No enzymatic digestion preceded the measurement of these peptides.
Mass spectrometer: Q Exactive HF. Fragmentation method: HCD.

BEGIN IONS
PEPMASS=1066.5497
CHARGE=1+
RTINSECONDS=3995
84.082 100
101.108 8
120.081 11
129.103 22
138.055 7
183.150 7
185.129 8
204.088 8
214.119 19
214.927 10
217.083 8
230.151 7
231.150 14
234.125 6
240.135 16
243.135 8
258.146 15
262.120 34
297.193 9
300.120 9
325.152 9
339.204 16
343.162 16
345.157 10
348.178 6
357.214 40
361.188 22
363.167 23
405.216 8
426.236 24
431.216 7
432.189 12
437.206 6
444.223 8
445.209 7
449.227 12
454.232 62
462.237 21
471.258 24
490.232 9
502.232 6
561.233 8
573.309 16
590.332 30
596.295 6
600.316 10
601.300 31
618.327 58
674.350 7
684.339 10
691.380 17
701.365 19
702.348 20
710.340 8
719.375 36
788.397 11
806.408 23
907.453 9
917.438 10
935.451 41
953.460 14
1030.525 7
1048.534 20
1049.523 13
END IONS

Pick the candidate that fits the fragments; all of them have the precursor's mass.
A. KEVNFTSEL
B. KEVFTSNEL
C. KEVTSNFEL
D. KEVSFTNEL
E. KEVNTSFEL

KEVNFTSEL (A). Matching b and y ions: 11 for A, 5 for B, 5 for C, 5 for D and 7 for E.

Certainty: high
Peaks accounted for: y3 (348.178), y4 (449.227), y5 (596.295), y6 (710.340), b2 (258.146), b3 (357.214), b4 (471.258), b5 (618.327), b6 (719.375), b7 (806.408), b8 (935.451), y2-H2O (243.135), y4-H2O (431.216), b4-NH3 (454.232), b5-H2O (600.316), b5-NH3 (601.300), b6-H2O (701.365), b6-NH3 (702.348), b7-H2O (788.397), b8-H2O (917.438), a1 (101.108), a2 (230.151), a5 (590.332), a6 (691.380), a8 (907.453), precursor-H2O (1048.534), precursor-NH3 (1049.523), VN internal (214.119), SE internal (217.083), NF-CO internal (234.125), NF internal (262.120), EVN-H2O internal (325.152), EVN internal (343.162), NFT-H2O internal (345.157), VNF internal (361.188), NFT internal (363.167), VNFT internal (462.237), EVNF internal (490.232), Imm-K-NH3 (84.082), Imm-F (120.081)